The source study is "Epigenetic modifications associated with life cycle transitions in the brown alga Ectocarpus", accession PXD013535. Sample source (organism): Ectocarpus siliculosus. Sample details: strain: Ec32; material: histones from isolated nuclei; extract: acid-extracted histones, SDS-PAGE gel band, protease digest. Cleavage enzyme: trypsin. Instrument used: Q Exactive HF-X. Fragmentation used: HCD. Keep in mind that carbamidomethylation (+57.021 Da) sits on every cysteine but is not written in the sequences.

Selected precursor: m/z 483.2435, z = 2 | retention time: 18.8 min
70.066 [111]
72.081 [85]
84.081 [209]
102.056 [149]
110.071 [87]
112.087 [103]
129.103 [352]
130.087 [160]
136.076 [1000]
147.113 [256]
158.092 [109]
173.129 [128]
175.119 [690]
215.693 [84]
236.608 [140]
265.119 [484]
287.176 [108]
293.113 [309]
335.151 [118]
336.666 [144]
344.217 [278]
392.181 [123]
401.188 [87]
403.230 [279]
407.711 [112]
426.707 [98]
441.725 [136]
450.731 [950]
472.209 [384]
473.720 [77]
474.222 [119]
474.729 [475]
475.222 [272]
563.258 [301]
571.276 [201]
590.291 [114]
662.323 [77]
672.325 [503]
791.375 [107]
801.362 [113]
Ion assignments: {"136.076": "immonium Y", "175.119": "y1", "474.729": "parent-NH3++", "563.258": "b4", "403.230": "y3", "102.056": "immonium E", "158.092": "y1-NH3", "791.375": "b6", "112.087": "immonium R-NH3", "72.081": "immonium V", "662.323": "b5"}
Sequence: RYQDVER
Confidence: 90%
PTMs: none
Calculated monoisotopic mass: 964.4726 Da
Matched intensity: 35%
Order taken from the database: R1-D4